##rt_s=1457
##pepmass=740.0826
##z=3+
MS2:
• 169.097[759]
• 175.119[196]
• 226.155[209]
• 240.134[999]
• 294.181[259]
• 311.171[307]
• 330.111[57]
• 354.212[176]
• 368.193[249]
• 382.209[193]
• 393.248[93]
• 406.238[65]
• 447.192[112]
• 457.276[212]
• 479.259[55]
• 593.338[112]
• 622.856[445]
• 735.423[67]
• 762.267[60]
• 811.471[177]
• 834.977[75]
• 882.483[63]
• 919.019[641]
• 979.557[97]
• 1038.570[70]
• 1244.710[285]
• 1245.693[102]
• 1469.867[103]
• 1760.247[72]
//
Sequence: AAPAAPAAQPKPPAPAPEKPAAAK
Estimated probability: 90%
Mods: none | Elemental formula: C101H164N28O28 | Monoisotopic mass: 2217.2270 Da | Mass error: -0.5 ppm | Backbone bonds with an ion: 10 of 23 | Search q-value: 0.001 | Organism: Myxococcus xanthus | Measured neutral mass: 2217.226 Da | Residues whose order the peaks leave open: A1-P3, A8-Q9, P10-K11, P12-A14, P15-A16, P17-K19, P20-K24
Labelled peaks:
457.28 y5
811.47 y8
406.24 y8^2+
979.56 y10
1244.71 y13
622.86 y13^2+
735.42 y15^2+
834.98 y17^2+
919.02 y19^2+
240.13 b3
311.17 b4
382.21 b5
479.26 b6
354.21 a5
169.10 internal AP
226.16 internal PK
368.19 internal PAAQ
593.34 internal PAAQPK

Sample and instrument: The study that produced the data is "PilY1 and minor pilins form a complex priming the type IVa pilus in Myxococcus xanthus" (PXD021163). The sample comes from Myxococcus xanthus DK 1622. Conditions of this sample: strain: DK1622 derivative. Digestion was done with trypsin. Measured on Q Exactive.